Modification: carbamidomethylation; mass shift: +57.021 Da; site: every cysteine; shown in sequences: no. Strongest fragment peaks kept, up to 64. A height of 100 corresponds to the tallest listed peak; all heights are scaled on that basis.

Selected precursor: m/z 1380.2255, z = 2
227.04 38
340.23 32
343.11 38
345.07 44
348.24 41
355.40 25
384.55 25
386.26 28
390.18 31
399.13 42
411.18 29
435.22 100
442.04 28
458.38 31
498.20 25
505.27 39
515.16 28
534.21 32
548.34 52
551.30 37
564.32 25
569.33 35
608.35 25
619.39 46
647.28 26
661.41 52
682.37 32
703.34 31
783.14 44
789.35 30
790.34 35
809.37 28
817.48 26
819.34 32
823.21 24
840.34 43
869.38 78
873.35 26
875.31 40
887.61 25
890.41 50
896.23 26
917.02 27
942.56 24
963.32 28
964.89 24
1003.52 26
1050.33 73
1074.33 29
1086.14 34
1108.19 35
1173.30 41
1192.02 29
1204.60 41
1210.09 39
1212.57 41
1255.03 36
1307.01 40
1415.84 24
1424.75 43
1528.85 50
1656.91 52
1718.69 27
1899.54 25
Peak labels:
m/z 348.24: y3 +SNK
m/z 435.22: y4 +S
m/z 548.34: y5 +L
m/z 661.41: y6 +L
m/z 789.35: y7 +Q
m/z 890.41: y8 +T
m/z 1003.52: y9 +I
m/z 1415.84: y13
m/z 1528.85: y14 +L
m/z 227.04: b2 +LL
m/z 340.23: b3 +L
m/z 569.33: b5-H2O
Match: LLLCSDGLTEELPDSIITQLLSSNK (90%)
PTMs: only the fixed ones
Calculated mass: 2758.4310 Da
Intensity explained: 23%
Bond coverage: 11 of 24
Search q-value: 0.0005
Measured neutral mass: 2758.436 Da

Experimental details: Material from Trichodesmium erythraeum IMS101 was analysed. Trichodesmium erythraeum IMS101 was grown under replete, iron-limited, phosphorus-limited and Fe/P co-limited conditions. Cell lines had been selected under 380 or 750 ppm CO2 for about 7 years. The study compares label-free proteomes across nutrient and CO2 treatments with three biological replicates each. Proteolysis: trypsin. Instrument | Orbitrap Fusion. Expect fragment mass errors of up to 0.5 m/z.